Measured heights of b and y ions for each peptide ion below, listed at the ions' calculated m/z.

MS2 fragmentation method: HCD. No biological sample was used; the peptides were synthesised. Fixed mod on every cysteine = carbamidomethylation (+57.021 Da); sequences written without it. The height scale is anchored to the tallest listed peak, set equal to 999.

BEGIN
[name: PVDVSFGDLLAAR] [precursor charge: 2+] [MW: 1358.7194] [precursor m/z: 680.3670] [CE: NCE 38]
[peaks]
{175.119, 212} y1, {197.128, 322} b2, {246.156, 42} y2, {312.155, 999} b3, {317.193, 59} y3, {411.224, 60} b4,
{430.277, 62} y4, {498.256, 36} b5, {543.361, 453} y5, {658.388, 45} y6, {715.410, 271} y7, {817.373, 14} b8,
{862.478, 273} y8, {949.510, 656} y9, {1048.579, 240} y10, {1163.605, 539} y11, {1262.674, 132} y12
END

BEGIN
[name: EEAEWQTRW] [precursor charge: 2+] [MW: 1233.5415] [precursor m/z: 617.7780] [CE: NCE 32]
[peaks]
{205.097, 85} y1, {259.092, 208} b2, {330.130, 65} b3, {361.198, 143} y2, {388.696, 34} y5++, {459.172, 37} b4,
{462.246, 351} y3, {590.305, 671} y4, {776.384, 999} y5, {905.426, 363} y6, {976.464, 551} y7, {1030.459, 27} b8,
{1105.506, 38} y8
END

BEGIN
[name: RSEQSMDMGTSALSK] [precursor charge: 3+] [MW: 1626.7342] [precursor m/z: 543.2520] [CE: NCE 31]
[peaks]
{147.113, 241} y1, {234.145, 188} y2, {244.140, 38} b2, {251.124, 26} b4++, {294.640, 54} b5++, {303.676, 19} y6++,
{347.229, 110} y3, {360.161, 44} b6++, {373.183, 129} b3, {397.707, 56} y8++, {417.674, 41} b7++, {418.266, 107} y4,
{501.242, 470} b4, {505.298, 231} y5, {588.274, 995} b5, {606.346, 257} y6, {663.367, 999} y7, {719.314, 244} b6,
{794.408, 346} y8, {834.341, 977} b7, {909.435, 406} y9, {965.382, 28} b8, {1022.403, 51} b9, {1040.475, 40} y10
END

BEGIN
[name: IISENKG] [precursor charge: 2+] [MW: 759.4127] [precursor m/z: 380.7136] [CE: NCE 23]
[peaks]
{204.134, 80} y2, {227.175, 173} b2, {318.177, 190} y3, {324.172, 23} y6++, {447.220, 15} y4, {534.252, 999} y5,
{647.336, 253} y6
END

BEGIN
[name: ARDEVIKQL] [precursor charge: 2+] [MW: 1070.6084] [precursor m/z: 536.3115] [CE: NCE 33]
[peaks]
{132.102, 190} y1, {260.160, 114} y2, {388.255, 71} y3, {470.764, 460} b8++, {472.215, 126} b4, {571.283, 341} b5,
{684.367, 674} b6, {812.462, 999} b7
END

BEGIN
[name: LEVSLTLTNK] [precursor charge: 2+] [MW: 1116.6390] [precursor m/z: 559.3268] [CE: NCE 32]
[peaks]
{147.113, 27} y1, {243.134, 999} b2, {261.156, 91} y2, {288.671, 1} y5++, {342.202, 62} b3, {345.213, 5} y6++,
{362.203, 177} y3, {388.729, 3} y7++, {429.234, 23} b4, {438.263, 13} y8++, {475.287, 99} y4, {542.318, 5} b5,
{576.335, 219} y5, {643.366, 5} b6, {689.419, 136} y6, {776.451, 466} y7, {857.498, 36} b8, {875.520, 566} y8,
{1004.562, 97} y9
END

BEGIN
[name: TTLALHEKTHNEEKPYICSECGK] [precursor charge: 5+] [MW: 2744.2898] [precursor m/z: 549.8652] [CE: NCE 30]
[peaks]
{147.113, 212} y1, {203.103, 623} b2, {204.134, 157} y2, {364.165, 303} y3, {370.639, 129} y6++, {493.208, 122} y4,
{557.239, 286} y9++, {580.240, 520} y5, {584.256, 160} y14+++, {617.938, 124} y15+++, {621.286, 186} y10++, {703.651, 185} y17+++,
{740.270, 999} y6, {749.337, 758} y18+++, {750.329, 274} y12++, {766.409, 117} b7, {787.032, 340} y19+++, {807.350, 217} y13++,
{810.711, 497} y20+++, {853.354, 190} y7, {1113.470, 298} y9
END

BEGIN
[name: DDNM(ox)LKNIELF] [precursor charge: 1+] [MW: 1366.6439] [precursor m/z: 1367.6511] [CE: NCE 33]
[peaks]
{166.086, 12} y1, {231.061, 40} b2, {279.170, 9} y2, {345.104, 424} b3, {408.213, 6} y3, {492.139, 999} b4,
{605.224, 241} b5, {733.319, 64} b6, {763.435, 214} y6, {847.361, 303} b7, {876.519, 44} y7, {960.445, 211} b8,
{1023.554, 13} y8, {1089.488, 96} b9, {1137.597, 16} y9, {1202.572, 33} b10
END

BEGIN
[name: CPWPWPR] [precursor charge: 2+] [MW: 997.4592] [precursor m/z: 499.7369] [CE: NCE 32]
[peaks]
{175.119, 67} y1, {258.091, 49} b2, {272.172, 163} y2, {278.156, 100} y4++, {371.195, 34} y5++, {419.722, 42} y6++,
{444.170, 260} b3, {458.251, 67} y3, {541.223, 5} b4, {555.304, 999} y4, {727.302, 4} b5, {741.383, 304} y5,
{838.436, 78} y6
END

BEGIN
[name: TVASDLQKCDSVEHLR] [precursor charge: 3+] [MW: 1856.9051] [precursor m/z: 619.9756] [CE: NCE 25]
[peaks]
{175.119, 18} y1, {201.123, 220} b2, {213.135, 6} y3++, {272.160, 33} b3, {288.203, 7} y2, {327.190, 5} y5++,
{359.193, 10} b4, {370.706, 21} y6++, {425.262, 15} y3, {428.220, 5} y7++, {474.219, 5} b5, {554.305, 22} y4,
{559.761, 12} b10++, {572.282, 20} y9++, {587.304, 10} b6, {603.277, 7} b11++, {636.312, 25} y10++, {653.373, 12} y5,
{692.854, 40} y11++, {740.405, 18} y6, {750.367, 37} y12++, {793.883, 160} y13++, {829.402, 999} y14++, {842.404, 7} b15++,
{855.432, 8} y7, {878.936, 21} y15++, {1015.463, 16} y8, {1118.515, 8} b10, {1143.557, 9} y9
END

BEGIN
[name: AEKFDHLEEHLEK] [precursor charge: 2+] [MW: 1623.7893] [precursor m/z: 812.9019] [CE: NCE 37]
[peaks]
{147.113, 968} y1, {201.087, 469} b2, {276.155, 695} y2, {329.182, 138} b3, {389.239, 666} y3, {476.250, 638} b4,
{517.767, 175} y8++, {526.298, 760} y4, {575.280, 341} y9++, {591.277, 410} b5, {618.786, 878} b10++, {655.341, 519} y5,
{675.328, 161} b11++, {712.862, 237} y11++, {728.336, 552} b6, {784.384, 604} y6, {841.420, 426} b7, {897.468, 459} y7,
{970.463, 461} b8, {1034.526, 682} y8, {1099.505, 999} b9, {1149.553, 892} y9, {1236.564, 372} b10, {1296.622, 458} y10
END

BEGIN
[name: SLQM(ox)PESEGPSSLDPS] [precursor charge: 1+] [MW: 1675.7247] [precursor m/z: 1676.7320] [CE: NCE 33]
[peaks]
{203.103, 416} y2, {329.182, 814} b3, {476.217, 999} b4, {702.330, 546} y7, {759.352, 449} y8, {888.395, 173} y9,
{918.387, 217} b8, {975.409, 298} b9, {975.427, 298} y10, {1201.522, 369} y12
END